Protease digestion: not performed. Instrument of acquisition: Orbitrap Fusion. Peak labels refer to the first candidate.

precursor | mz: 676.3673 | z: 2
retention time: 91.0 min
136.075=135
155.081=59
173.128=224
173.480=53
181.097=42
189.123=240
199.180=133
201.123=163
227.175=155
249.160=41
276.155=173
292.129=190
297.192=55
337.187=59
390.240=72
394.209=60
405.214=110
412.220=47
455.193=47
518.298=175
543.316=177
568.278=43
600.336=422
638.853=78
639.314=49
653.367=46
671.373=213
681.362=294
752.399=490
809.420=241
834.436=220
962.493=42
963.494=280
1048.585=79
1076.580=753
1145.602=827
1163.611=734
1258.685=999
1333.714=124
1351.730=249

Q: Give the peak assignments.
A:
y2+ +LG 189.123
y3+ +S 276.155
y6+ +PGL 543.316
y7+ +G 600.336
y8+ +A 671.373
y9+ +Y 834.436
y10+ +Q 962.493
b2+ +IL 227.175
b3+ +Y 390.240
b4+ +Q 518.298
b5+ +Y 681.362
b6+ +A 752.399
b7+ +G 809.420
b9+ +PG 963.494
b10+ +L 1076.580
b11+ +S 1163.611
y8-H2O+ 653.367
b11-H2O+ 1145.602
b12-H2O+ 1258.685
a2+ 199.180
a10+ 1048.585
precursor+ 1351.730
int GP 155.081
int LS-CO 173.128
int LS 201.123
int YQ 292.129
int LYQ 405.214
int YQY 455.193
int LYQY 568.278
imm. Y 136.075

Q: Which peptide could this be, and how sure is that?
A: ILYQYAGPGLSLG
Chance of being right: 0.99
Alternatives: nothing close

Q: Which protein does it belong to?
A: Heparan-sulfate 6-O-sulfotransferase 1 (HS6ST1, O60243), residues 31 to 43.